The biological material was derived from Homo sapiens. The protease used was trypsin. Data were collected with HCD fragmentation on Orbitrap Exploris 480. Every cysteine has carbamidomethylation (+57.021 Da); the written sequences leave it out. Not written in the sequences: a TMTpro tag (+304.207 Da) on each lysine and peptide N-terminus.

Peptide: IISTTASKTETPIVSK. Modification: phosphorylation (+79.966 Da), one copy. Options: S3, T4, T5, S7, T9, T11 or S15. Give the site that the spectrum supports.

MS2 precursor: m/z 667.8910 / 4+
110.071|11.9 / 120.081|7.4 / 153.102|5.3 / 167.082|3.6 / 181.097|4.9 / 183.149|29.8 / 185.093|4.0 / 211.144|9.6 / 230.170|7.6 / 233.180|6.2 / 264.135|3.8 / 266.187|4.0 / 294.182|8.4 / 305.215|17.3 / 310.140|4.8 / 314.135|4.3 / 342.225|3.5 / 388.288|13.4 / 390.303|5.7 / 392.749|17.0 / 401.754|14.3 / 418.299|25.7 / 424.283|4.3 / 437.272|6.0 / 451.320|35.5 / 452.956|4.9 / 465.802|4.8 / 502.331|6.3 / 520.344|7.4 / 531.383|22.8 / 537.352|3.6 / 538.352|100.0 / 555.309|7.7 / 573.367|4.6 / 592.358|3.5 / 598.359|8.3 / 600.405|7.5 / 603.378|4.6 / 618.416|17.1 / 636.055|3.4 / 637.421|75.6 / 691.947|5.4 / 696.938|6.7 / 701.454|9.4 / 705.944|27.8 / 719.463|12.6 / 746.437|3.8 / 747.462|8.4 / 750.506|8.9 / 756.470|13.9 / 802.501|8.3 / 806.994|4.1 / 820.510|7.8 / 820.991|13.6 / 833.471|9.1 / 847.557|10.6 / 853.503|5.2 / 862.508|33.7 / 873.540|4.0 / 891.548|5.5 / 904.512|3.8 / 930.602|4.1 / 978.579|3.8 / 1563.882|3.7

The signal assigned to b9++ at 756.470 and b10++ at 820.991 is compatible with T11 and not with T9. The evidence from b8++ at 705.944, b9++ at 756.470 and b10++ at 820.991 fits T11 and not S7. Compatible with y2 at 538.352, y3 at 637.421 and y5 at 847.557: T11. Not compatible: S15. site: T11 | peptide: IISTTASKTET(+79.97)PIVSK.

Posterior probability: 0.99
Assignments:
| m/z | ion |
|---|---|
| 183.149 | int. PI-CO |
| 211.144 | int. PI |
| 305.215 | cleaved tag |
| 390.303 | a1 |
| 418.299 | b1 |
| 424.283 | y5++ |
| 451.320 | y1 |
| 465.802 | y6-H3PO4++ |
| 520.344 | y2-H2O |
| 531.383 | b2 |
| 538.352 | y2 |
| 600.405 | b3-H2O |
| 618.416 | b3 |
| 637.421 | y3 |
| 696.938 | b8-H2O++ |
| 701.454 | b4-H2O |
| 705.944 | b8++ |
| 719.463 | b4 |
| 747.462 | b9-H2O++ |
| 750.506 | y4 |
| 756.470 | b9++ |
| 802.501 | b5-H2O |
| 820.510 | b5 |
| 820.991 | b10++ |
| 847.557 | y5 |
| 862.508 | b11-H3PO4++ |
| 873.540 | b6-H2O |
| 891.548 | b6 |
| 930.602 | y6-H3PO4 |
| 978.579 | b7 |